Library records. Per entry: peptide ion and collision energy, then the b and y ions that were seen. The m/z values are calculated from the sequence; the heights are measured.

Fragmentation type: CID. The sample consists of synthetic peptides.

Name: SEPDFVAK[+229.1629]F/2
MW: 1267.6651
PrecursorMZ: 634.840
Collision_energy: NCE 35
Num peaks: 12
429.162 1 b(4)
523.344 9 y(2)
526.803 100 y(7)++
552.300 44 b(8)++
576.230 5 b(5)
591.324 2 y(8)++
594.381 21 y(3)
675.298 8 b(6)
693.450 8 y(4)
746.336 4 b(7)
840.518 2 y(5)
1052.598 3 y(7)

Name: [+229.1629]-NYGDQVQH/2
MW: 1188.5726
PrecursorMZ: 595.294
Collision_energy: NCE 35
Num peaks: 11
284.135 4 y(2)
344.213 3 b(1)
383.204 3 y(3)
507.276 6 b(2)
511.262 11 y(4)
564.298 14 b(3)
679.325 44 b(4)
807.383 35 b(5)
846.374 2 y(7)
906.452 54 b(6)
1034.510 100 b(7)

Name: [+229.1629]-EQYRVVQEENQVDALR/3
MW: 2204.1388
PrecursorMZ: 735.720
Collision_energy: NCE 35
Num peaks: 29
359.213 22 b(1)
403.722 4 b(4)++
453.256 2 b(5)++
474.267 3 y(4)
487.271 4 b(2)
502.790 4 b(6)++
566.819 7 b(7)++
573.336 4 y(5)
631.341 13 b(8)++
650.335 3 b(3)
650.828 2 y(11)++
695.862 9 b(9)++
700.362 3 y(12)++
701.394 3 y(6)
752.883 4 b(10)++
778.413 1 y(13)++
815.437 8 y(7)
816.913 15 b(11)++
859.945 2 y(14)++
866.447 9 b(12)++
923.960 100 b(13)++
944.480 7 y(8)
959.479 19 b(14)++
1004.573 2 b(6)
1016.021 8 b(15)++
1073.522 4 y(9)
1132.631 1 b(7)
1201.581 2 y(10)
1300.649 1 y(11)

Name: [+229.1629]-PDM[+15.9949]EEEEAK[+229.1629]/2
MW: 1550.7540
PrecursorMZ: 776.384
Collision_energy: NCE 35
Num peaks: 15
376.276 18 y(1)
442.250 100 b(2)
447.313 42 y(2)
576.355 23 y(3)
589.285 3 b(3)
705.398 23 y(4)
718.328 10 b(4)
834.441 19 y(5)
847.370 10 b(5)
963.483 11 y(6)
976.413 11 b(6)
1105.456 20 b(7)
1110.519 38 y(7)
1176.493 8 b(8)
1225.546 1 y(8)

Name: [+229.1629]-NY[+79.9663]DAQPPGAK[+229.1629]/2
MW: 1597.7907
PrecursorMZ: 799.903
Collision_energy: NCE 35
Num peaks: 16
344.213 2 b(1)
376.276 8 y(1)
447.313 2 y(2)
504.334 7 y(3)
587.243 2 b(2)
601.387 11 y(4)
698.440 100 y(5)
702.270 39 b(3)
773.307 11 b(4)
826.498 2 y(6)
897.536 25 y(7)
901.365 85 b(5)
998.418 4 b(6)
1012.562 2 y(8)
1152.492 2 b(8)
1223.530 4 b(9)

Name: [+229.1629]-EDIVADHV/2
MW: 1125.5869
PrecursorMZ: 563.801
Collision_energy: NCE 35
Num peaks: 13
255.145 13 y(2)
359.213 2 b(1)
370.172 4 y(3)
441.209 5 y(4)
474.240 18 b(2)
505.261 100 b(7)++
540.278 5 y(5)
587.324 9 b(3)
653.362 7 y(6)
686.392 18 b(4)
757.429 17 b(5)
768.389 2 y(7)
872.456 71 b(6)